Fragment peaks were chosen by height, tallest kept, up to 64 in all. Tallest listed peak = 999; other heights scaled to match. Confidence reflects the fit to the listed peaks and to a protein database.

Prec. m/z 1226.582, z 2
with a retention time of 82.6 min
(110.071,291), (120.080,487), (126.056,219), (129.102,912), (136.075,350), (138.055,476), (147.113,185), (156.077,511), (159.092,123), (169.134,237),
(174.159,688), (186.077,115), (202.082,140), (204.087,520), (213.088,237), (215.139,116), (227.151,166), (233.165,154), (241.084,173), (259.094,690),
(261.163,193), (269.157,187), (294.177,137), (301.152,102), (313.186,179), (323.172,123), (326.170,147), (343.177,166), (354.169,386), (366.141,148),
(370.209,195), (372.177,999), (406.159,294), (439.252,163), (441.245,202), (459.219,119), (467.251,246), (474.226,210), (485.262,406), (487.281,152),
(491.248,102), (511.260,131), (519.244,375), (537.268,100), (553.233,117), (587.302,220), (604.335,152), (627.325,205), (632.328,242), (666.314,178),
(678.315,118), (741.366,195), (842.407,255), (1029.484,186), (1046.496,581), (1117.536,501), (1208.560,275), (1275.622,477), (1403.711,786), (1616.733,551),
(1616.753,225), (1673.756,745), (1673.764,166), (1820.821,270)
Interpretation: EEILFFGPDEGTAGFTNWATLH
Probability: 0.99
Other possibilities: n/a
Modifications: none; Formula: C114H158N26O35; Matched intensity: 51%; Backbone bonds with an ion: 16 of 21; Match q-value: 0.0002; Measured neutral mass: 2451.149 Da; Order not shown by the fragments: P8-E10, G11-T12, G14-F15
Peak assignments: Imm-H at 110.071 | Imm-F at 120.080 | y1 at 156.077 | Imm-W at 159.092 | int PD at 213.088 | int TL at 215.139 | b2-H2O at 241.084 | b2 at 259.094 | y2 at 269.157 | b3-H2O at 354.169 | y3 at 370.209 | b3 at 372.177 | y4 at 441.245 | b4-H2O at 467.251 | b4 at 485.262 | a5 at 604.335 | y5 at 627.325 | b5 at 632.328 | y6 at 741.366 | y7 at 842.407 | y9-NH3 at 1029.484 | y9 at 1046.496 | y10 at 1117.536 | y12 at 1275.622 | y15 at 1616.733 | y16 at 1673.756 | y17 at 1820.821

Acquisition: The protease used was trypsin.